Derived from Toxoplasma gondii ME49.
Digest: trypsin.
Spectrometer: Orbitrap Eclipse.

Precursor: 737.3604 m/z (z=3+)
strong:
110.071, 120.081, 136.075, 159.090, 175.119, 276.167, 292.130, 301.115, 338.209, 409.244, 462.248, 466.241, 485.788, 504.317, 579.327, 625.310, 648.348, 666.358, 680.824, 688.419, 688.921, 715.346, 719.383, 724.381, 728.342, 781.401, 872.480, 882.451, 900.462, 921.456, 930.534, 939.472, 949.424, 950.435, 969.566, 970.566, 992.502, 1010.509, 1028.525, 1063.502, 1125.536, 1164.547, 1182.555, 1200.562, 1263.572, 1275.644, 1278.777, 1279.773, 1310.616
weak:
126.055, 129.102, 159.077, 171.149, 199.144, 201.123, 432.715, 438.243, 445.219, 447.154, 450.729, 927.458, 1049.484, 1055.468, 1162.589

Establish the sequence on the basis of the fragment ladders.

Converting the precursor at m/z 737.3604 (3+) to neutral mass gives 2209.059 Da.

y series from the C-terminal end, starting value H2O + H+ (19.018):
y1 175.119: +156.101 = R
y2 276.167: +101.048 = T
y3 462.248: +186.081 = W
y4 625.310: +163.062 = Y
y5 724.381: +99.071 = V
y6 781.401: +57.020 = G
y7 882.451: +101.050 = T
y8 939.472: +57.021 = G
y9 1010.509: +71.037 = A
y10 1125.536: +115.027 = D
y11 1182.555: +57.019 = G
y12 1310.616: +128.061 = Q
MH+ minus the last y ion: 899.45 = a stretch that the mass alone does not identify

Take a proton (1.007) as the start and read the b series from the N-terminus:
b2 159.077: +158.070 = a gap consistent with A + S, or G + T
b 466.241: +307.164 = a stretch that the mass alone does not identify
b 579.327: +113.086 = L/I
b 666.358: +87.031 = S
b 900.462: +234.104 = a gap consistent with A + Y, or F + S, or H + P
b 1028.525: +128.063 = Q
b 1200.562: +172.037 = a gap consistent with D + G

From these steps alone: [158.070][307.164]LS[234.104]QGDAGTGVYWTR. L = Leu or Ile.

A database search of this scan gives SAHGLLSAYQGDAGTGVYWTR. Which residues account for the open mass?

158.070 = SA (calculated 158.069)
307.164 = HGL (calculated 307.164)
234.104 = AY (calculated 234.100)
Calculated mass 2209.055 Da; observed 2209.059 Da.

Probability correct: 0.99
Peak assignments: 110.071 -> H immonium, 136.075 -> Y immonium, 159.077 -> b2+, 159.090 -> W immonium, 175.119 -> y1+, 201.123 -> int(LS), 276.167 -> y2+, 292.130 -> int(YQ), 301.115 -> int(QGD), 445.219 -> y3-NH3+, 450.729 -> b9++, 462.248 -> y3+, 466.241 -> b5+, 579.327 -> b6+, 625.310 -> y4+, 648.348 -> b7-H2O+, 666.358 -> b7+, 715.346 -> b15++, 719.383 -> b8-H2O+, 724.381 -> y5+, 728.342 -> y13-H2O++, 781.401 -> y6+, 882.451 -> y7+, 900.462 -> b9+, 921.456 -> y8-H2O+, 939.472 -> y8+, 992.502 -> y9-H2O+, 1010.509 -> y9+, 1028.525 -> b10+, 1125.536 -> y10+, 1164.547 -> y11-H2O+, 1182.555 -> y11+, 1200.562 -> b12+, 1310.616 -> y12+